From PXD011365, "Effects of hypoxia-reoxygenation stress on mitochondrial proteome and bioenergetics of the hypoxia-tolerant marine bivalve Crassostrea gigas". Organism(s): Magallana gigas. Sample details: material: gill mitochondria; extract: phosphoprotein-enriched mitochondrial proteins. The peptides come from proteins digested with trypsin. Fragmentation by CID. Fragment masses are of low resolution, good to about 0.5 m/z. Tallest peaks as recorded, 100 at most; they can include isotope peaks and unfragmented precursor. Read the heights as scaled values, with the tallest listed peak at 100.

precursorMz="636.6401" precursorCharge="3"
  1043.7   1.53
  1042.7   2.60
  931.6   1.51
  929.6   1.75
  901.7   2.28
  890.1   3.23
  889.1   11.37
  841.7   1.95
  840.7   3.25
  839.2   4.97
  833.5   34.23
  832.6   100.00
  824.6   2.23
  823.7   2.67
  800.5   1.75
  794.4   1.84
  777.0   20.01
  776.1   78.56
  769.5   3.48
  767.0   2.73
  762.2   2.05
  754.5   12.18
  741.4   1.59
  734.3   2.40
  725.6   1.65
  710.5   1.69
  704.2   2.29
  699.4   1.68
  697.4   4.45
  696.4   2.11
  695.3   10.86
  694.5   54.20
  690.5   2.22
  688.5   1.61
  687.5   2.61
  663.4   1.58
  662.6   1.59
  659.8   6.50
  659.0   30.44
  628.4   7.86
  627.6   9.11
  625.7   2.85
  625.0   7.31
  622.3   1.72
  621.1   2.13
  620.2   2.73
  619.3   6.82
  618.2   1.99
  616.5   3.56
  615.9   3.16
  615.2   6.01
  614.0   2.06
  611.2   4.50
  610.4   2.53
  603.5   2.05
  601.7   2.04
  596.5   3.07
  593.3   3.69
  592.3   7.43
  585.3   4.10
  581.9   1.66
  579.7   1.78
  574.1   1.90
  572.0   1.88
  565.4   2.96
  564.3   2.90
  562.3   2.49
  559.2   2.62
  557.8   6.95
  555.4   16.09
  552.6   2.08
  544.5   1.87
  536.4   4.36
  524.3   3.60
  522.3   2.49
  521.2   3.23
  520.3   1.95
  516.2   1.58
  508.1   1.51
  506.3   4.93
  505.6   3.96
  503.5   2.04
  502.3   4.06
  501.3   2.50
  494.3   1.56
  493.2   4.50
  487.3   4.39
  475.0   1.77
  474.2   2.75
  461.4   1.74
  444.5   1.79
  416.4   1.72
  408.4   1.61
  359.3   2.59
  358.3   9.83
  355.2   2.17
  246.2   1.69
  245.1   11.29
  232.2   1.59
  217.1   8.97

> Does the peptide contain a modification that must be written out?
No modification to report.

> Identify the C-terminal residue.
Arginine, i.e. R.

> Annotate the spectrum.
[(501.3, "y_9++"), (557.8, "y_10++ +I"), (659.0, "y_12++ +SD"), (694.5, "y_13++ +A"), (776.1, "y_14++ +Y"), (832.6, "y_15++ +L"), (555.4, "y_15+++"), (889.1, "y_16++ +L"), (245.1, "b_2+ +ML"), (358.3, "b_3+ +L"), (521.2, "b_4+ +Y"), (592.3, "b_5+ +A"), (217.1, "a_2+"), (359.3, "b_3+ isotope"), (593.3, "b_5+ isotope")]

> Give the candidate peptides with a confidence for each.
MLLYASDINFHQAGDGR - 0.99

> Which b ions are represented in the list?
b2, b3, b4 and b5.